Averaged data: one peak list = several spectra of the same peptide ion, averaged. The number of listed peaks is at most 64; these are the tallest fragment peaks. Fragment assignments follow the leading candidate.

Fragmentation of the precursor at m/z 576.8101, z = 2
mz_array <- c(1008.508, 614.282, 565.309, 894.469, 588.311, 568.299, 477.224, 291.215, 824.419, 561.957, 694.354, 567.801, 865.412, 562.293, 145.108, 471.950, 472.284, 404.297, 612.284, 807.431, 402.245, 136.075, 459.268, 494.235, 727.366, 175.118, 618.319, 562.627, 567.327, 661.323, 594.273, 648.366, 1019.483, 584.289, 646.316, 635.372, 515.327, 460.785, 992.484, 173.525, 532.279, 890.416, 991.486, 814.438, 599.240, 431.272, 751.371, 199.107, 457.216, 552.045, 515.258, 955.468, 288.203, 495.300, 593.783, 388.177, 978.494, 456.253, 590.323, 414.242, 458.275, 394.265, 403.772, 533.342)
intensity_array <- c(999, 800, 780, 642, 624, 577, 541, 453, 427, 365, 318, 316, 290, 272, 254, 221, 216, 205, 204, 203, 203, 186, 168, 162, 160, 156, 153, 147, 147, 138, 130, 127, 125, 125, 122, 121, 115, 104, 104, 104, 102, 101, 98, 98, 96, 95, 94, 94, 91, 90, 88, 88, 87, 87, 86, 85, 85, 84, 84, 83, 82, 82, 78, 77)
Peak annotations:
mz,ion
175.118,y1
288.203,y2
402.245,y3
565.309,y4
694.354,y5
807.431,y6
894.469,y7
459.268,b3
588.311,b4
751.371,b5
865.412,b6
978.494,b7
431.272,a3
567.801,precursor-H2O 2+
568.299,precursor-NH3 2+
136.075,imm Y
145.108,whole tag
Candidate peptides:
1. [+144.1021]-NSLEYNLR	0.99
PTMs: an iTRAQ 4-plex tag on the N-terminus | Theoretical neutral mass: 1151.6057 Da | Share of listed intensity explained: 37% | Order taken from the database: none

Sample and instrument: Sampled organism(s): Plasmodium falciparum. Precursors were fragmented using HCD.